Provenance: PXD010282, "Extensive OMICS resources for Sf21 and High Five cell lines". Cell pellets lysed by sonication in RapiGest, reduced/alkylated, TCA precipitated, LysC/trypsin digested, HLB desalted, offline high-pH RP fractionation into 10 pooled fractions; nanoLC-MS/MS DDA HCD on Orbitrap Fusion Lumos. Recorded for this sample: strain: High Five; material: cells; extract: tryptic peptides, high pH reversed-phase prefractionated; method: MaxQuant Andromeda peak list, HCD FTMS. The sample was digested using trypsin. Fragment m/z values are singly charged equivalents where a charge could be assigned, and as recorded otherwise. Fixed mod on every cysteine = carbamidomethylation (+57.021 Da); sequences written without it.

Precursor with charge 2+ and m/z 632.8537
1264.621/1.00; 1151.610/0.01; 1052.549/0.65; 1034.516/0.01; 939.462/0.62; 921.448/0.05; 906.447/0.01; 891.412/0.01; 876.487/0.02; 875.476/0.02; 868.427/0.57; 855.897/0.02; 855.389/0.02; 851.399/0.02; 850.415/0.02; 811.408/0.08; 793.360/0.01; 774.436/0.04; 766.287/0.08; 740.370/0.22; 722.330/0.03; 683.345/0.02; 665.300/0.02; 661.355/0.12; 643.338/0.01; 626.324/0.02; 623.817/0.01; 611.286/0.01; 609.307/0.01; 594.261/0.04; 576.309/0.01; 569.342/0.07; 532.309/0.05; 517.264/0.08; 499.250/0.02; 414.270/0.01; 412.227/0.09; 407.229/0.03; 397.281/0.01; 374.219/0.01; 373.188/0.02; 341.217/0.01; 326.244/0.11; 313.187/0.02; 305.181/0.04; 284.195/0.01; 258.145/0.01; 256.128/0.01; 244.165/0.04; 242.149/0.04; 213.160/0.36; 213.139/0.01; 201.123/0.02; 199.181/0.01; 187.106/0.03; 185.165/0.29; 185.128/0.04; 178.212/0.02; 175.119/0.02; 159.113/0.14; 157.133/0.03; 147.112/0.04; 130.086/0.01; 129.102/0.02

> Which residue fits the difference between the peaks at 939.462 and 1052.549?
A gap of 113.087 fits leucine or isoleucine (L/I), residue mass 113.084.

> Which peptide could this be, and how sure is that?
* IVLAGAGGVDHQK, 99%

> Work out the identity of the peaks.
147.112 y1, 412.227 y3, 626.324 y5, 683.345 y6, 740.370 y7, 811.408 y8, 868.427 y9, 939.462 y10, 1052.549 y11, 1151.610 y12, 576.309 y12²⁺, 213.160 b2, 326.244 b3, 397.281 b4, 129.102 y1-H2O, 130.086 y1-NH3, 258.145 y2-NH3, 609.307 y5-NH3, 850.415 y9-H2O, 851.399 y9-NH3, 921.448 y10-H2O, 185.165 a2, 157.133 int(LA-CO), 185.128 int(LA), 242.149 int(LAG), 284.195 int(VLA), 313.187 int(LAGA), 341.217 int(VLAG)

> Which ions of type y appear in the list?
y1, y3, y5, y6, y7, y8, y9, y10, y11 and y12.

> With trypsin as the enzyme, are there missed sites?
None present.

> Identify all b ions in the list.
b2, b3 and b4.

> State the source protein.
Mitochondrial-processing peptidase subunit beta (LOC118271558, A0A2H1VE55, Spodoptera frugiperda), residues 218 to 230 (not unique: other genes encoding it, 1).